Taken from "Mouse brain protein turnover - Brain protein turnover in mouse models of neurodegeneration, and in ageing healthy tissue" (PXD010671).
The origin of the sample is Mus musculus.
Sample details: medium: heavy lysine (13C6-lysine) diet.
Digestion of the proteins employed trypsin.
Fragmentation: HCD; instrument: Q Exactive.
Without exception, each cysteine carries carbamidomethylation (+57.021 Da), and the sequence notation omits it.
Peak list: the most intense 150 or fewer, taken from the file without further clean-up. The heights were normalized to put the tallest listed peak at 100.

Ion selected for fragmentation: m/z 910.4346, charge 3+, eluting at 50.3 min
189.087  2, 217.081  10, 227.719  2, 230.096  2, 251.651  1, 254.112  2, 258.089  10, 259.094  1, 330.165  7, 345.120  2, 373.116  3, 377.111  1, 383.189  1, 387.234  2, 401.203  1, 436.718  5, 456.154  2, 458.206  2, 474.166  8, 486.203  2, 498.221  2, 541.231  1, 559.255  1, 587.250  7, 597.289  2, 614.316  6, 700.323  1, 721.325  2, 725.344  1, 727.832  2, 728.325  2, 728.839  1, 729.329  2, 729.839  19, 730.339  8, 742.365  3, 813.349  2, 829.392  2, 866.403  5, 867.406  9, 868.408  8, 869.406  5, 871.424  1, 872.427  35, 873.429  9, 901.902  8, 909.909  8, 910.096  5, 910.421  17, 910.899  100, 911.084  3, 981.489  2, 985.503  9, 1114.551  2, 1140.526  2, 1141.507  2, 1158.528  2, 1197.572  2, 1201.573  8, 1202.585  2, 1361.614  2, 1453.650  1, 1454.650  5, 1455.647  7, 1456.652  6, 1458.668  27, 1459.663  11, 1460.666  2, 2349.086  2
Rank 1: SEIANVQSGANSLPCSELPCDLSFK(+6.02) 99%
Molecular formula: C108[13C]6H183N31O42S2; Theoretical neutral mass: 2728.2780 Da; Mass error: +1.5 ppm; Matched intensity: 51%; Backbone bonds with an ion: 14 of 24; Protein: Reticulon-4 (Rtn4, Q99P72); Location: 870-894; Measured neutral mass: 2728.282 Da
Ions assigned:
872.427 → y7
1458.668 → y12
729.839 → y12++
1459.663 → y12 iso1
217.081 → b2
258.089 → internal PC
873.429 → y7 iso1
985.503 → y8
730.339 → y12++ iso1
474.166 → internal PCSE
1201.573 → y10
587.250 → internal PCSEL
330.165 → b3
614.316 → b6
436.718 → y7++
742.365 → b7
373.116 → internal PCD
1202.585 → y10 iso1
1361.614 → y11
230.096 → internal PC-CO
345.120 → internal PCS
387.234 → y3
597.289 → b6-NH3
829.392 → b8
1114.551 → y9
189.087 → a2
498.221 → b5-NH3
1158.528 → b12
458.206 → internal SLPC
1460.666 → y12 iso2
1141.507 → b12-NH3
721.325 → y12-NH3++
486.203 → internal LPCD
1140.526 → b12-H2O
725.344 → b7-NH3
377.111 → internal CSE
259.094 → internal PC iso1
401.203 → b4
383.189 → b4-H2O